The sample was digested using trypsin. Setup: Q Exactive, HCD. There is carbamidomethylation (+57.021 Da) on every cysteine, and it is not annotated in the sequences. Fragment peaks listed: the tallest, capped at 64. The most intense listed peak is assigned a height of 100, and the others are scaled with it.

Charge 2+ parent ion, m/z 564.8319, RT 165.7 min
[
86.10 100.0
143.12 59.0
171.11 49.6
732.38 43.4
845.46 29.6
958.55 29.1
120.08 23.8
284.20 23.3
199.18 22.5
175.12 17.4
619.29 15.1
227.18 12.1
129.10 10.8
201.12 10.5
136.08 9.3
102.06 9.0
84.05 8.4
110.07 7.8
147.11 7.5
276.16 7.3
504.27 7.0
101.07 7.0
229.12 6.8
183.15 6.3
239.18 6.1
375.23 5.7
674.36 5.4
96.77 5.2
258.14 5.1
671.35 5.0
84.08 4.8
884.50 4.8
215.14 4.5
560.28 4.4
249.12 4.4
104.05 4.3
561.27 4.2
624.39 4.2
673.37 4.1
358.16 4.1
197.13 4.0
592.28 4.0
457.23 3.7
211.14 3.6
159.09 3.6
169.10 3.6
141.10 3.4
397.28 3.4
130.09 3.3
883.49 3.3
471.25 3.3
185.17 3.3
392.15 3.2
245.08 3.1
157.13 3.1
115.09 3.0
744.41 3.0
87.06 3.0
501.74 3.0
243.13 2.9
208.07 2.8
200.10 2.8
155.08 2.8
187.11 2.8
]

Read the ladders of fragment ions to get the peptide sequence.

The precursor is at m/z 564.8319, its charge is 2+, and its neutral mass is 1127.649 Da.

y ions: C-terminus first, starting mass water plus a proton (19.018):
y1 147.11: +128.09 = K
y2 276.16: +129.05 = E
y3 375.23: +99.07 = V
y4 504.27: +129.04 = E
y5 619.29: +115.02 = D
y6 732.38: +113.09 = L/I
y7 845.46: +113.08 = L/I
y8 958.55: +113.09 = L/I
Delta mass, final y ion to intact peptide (MH+): 170.11 = a gap that may be A + V, or G + L/I (this step gives no order)

From the N-terminus, the b series, with one proton (1.007) as its origin:
b2 171.11: +170.10 = a gap that may be A + V, or G + L/I (this step gives no order)
b3 284.20: +113.09 = L/I
b4 397.28: +113.08 = L/I

Together the steps give {170.10}LLLDEVEK, with each open stretch written as its mass. Mass does not tell L from I, so L stands for either.

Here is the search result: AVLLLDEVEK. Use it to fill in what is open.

The gap of 170.10 is AV, calculated 170.106.
Total: 1127.644 Da calculated, 1127.649 Da from the precursor.

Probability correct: 99%
What each peak is: [(84.05, "imm. E-H2O"), (84.08, "imm. K-NH3"), (86.10, "imm. L/I"), (102.06, "imm. E"), (129.10, "y1-H2O"), (130.09, "y1-NH3"), (143.12, "a2"), (147.11, "y1"), (171.11, "b2"), (199.18, "int. LL-CO"), (201.12, "int. LD-CO"), (227.18, "int. LL"), (229.12, "int. LD"), (245.08, "int. DE"), (258.14, "y2-H2O"), (276.16, "y2"), (284.20, "b3"), (358.16, "int. LDE"), (375.23, "y3"), (397.28, "b4"), (457.23, "int. LDEV"), (471.25, "int. LLDE"), (504.27, "y4"), (619.29, "y5"), (732.38, "y6"), (845.46, "y7"), (958.55, "y8")]